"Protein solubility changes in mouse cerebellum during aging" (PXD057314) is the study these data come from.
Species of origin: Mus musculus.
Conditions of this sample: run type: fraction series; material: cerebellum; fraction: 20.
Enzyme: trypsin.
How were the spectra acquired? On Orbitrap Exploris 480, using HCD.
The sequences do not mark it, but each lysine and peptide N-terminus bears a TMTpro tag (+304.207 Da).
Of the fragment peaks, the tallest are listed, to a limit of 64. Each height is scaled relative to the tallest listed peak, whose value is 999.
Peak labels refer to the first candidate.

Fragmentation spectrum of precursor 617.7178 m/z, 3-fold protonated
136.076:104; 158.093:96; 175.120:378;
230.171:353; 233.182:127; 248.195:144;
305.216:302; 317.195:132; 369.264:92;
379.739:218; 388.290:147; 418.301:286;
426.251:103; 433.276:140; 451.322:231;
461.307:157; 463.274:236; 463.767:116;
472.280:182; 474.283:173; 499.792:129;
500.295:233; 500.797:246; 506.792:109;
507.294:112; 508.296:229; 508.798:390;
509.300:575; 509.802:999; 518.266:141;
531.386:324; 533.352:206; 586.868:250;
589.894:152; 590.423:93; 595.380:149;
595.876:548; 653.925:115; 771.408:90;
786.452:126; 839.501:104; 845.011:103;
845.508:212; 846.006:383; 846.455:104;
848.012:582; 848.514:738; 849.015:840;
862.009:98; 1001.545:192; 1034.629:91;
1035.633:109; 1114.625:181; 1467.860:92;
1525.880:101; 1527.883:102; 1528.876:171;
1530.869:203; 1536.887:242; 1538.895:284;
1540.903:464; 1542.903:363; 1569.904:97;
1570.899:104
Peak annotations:
175.120 → y1 +R
317.195 → y3 +AA
786.452 → y7
1001.545 → y9 +SQ
1114.625 → y10 +L
369.264 → b1²⁺ +K
533.352 → b4²⁺ +LSQ
589.894 → b5²⁺ +L
653.925 → b6²⁺ +Q
158.093 → y1-NH3
305.216 → whole tag
Call: KLSQLQVEAAR
Certainty: 90%
PTMs: only the fixed ones
Formula: C69[13C]14H145N19[15N]4O23
Theoretical neutral mass: 1850.1235 Da
Mass error: +4.4 ppm
Cleavages seen: 7 of 10
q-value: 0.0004
From protein: RNA-binding protein 27 (Rbm27, Q5SFM8)
Protein positions: 926-936
Organism: Mus musculus
Neutral mass: 1850.132 Da